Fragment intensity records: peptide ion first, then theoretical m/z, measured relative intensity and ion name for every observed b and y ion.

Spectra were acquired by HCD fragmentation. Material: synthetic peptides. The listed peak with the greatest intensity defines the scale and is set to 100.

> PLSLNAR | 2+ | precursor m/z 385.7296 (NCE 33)
175.119	54	y1
211.144	8	b2
246.156	13	y2
298.176	10	b3
360.199	6	y3
473.283	8	y4
560.315	100	y5
673.399	61	y6

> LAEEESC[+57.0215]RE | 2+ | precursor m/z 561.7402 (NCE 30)
148.060	3	y1
185.128	66	b2
304.162	9	y2
314.171	16	b3
340.637	3	y5++
405.158	1	y6++
443.214	5	b4
464.192	13	y3
469.680	4	y7++
505.198	5	y8++
551.224	51	y4
572.256	1	b5
680.267	53	y5
809.309	63	y6
938.352	100	y7
1009.389	52	y8

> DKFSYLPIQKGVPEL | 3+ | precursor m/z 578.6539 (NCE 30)
132.102	100	y1
244.129	21	b2
261.145	6	y2
358.197	90	y3
377.692	6	b6++
391.198	18	b3
426.219	7	b7++
457.266	11	y4
478.230	10	b4
490.792	39	y9++
639.348	29	b11++
641.293	75	b5
642.382	10	y6
688.882	25	b12++
745.916	4	y13++
754.377	76	b6
770.441	30	y7
801.930	10	b14++
851.430	6	b7
883.525	12	y8
964.514	5	b8
980.578	31	y9
1092.572	8	b9
1376.757	4	b12

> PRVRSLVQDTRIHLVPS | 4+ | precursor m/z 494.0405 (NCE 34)
106.050	3	y1
203.103	100	y2
302.171	1	y3
436.921	4	b11+++
474.616	1	b12+++
520.302	58	b13+++
526.304	27	b9++
552.314	4	y5
557.997	78	b14+++
591.020	53	b15+++
779.950	5	b13++
836.492	4	b14++

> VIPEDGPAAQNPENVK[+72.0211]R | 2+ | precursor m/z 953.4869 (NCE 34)
175.119	95	y1
213.160	21	b2
375.235	21	y2
474.303	12	y3
588.346	22	y4
648.339	10	y11++
814.442	100	y6
847.411	38	y15++
928.485	54	y7
1056.543	63	y8
1127.580	50	y9
1198.617	16	y10
1295.670	24	y11
1352.692	55	y12
1467.719	29	y13
1693.814	12	y15

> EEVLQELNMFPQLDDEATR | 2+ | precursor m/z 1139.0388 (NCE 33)
175.119	14	y1
259.092	28	b2
276.167	5	y2
347.204	7	y3
358.161	21	b3
476.246	20	y4
591.273	22	y5
599.304	6	b5
706.300	8	y6
728.346	7	b6
819.384	7	y7
1044.496	100	y9
1191.564	41	y10
1322.604	24	y11
1436.647	30	y12
1549.732	22	y13
1678.774	17	y14